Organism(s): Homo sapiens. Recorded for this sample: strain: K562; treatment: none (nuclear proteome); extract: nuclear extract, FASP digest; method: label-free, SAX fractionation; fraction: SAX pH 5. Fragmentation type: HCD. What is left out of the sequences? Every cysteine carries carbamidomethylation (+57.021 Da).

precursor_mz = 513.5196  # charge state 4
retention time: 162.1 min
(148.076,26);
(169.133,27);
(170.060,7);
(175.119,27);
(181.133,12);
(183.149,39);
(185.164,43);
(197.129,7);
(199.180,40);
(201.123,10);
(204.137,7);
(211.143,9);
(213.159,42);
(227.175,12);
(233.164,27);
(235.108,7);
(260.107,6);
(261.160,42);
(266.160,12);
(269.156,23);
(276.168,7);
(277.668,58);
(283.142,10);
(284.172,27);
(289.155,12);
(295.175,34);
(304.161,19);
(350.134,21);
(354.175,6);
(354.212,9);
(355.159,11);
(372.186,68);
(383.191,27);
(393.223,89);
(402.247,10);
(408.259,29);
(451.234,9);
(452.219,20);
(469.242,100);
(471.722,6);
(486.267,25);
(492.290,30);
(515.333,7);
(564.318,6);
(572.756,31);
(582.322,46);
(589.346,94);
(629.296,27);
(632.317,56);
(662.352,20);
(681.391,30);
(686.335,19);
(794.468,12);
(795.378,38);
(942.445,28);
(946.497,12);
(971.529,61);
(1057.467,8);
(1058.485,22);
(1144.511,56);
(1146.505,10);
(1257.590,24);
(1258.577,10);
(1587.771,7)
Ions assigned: 284.172 y2, 632.317 y5, 795.378 y6, 942.445 y7, 471.722 y7(2+), 1057.467 y8, 1144.511 y9, 572.756 y9(2+), 1257.590 y10, 629.296 y10(2+), 372.186 b3, 469.242 b4, 582.322 b5, 681.391 b6, 794.468 b7, 266.160 y2-H2O, 354.175 b3-H2O, 355.159 b3-NH3, 451.234 b4-H2O, 452.219 b4-NH3, 564.318 b5-H2O, 350.134 internal-SDF
Top hit: KENPIVLLSDFYYGQHK
Chance of being right: 0.55
Competing matches: KENPIVLLSN(+0.98)FYYGQHK [0.35]
Precursor neutral mass: 2050.049 Da